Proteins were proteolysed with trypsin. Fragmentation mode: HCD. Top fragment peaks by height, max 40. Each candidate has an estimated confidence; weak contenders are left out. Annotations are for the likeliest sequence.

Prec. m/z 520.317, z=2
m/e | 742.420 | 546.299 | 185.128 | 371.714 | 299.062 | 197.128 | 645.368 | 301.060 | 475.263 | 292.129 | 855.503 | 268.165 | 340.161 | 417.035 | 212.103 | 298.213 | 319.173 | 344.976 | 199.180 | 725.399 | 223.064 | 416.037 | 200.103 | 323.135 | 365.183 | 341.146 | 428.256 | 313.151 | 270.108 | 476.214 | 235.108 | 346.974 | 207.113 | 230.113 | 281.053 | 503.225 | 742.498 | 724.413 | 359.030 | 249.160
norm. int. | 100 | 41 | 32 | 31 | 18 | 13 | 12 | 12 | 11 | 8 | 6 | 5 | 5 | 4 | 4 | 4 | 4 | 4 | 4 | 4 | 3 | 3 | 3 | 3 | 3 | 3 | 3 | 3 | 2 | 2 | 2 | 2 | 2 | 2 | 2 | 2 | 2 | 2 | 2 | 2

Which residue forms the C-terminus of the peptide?
The residue is arginine (R).

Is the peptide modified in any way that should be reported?
No, none to report.

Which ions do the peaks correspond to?
185.128 b(2), 197.128 internal PV, 268.165 internal PVA, 298.213 b(3), 319.173 y(3), 371.714 y(8)(2+), 428.256 y(9)(2+), 475.263 y(5), 546.299 y(6), 645.368 y(7), 724.413 y(8)-H2O, 725.399 y(8)-NH3, 742.420 y(8), 855.503 y(9)

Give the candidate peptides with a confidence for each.
AIIPVAGVGSR
ID confidence: 0.99
Not ruled out: none

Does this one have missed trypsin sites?
The peptide contains none.

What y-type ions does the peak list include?
y3, y5, y6, y7, y8 and y9.

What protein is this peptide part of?
Glucose-1-phosphate thymidylyltransferase, putative (CT0727, Q8KEG2), residues 3 to 13.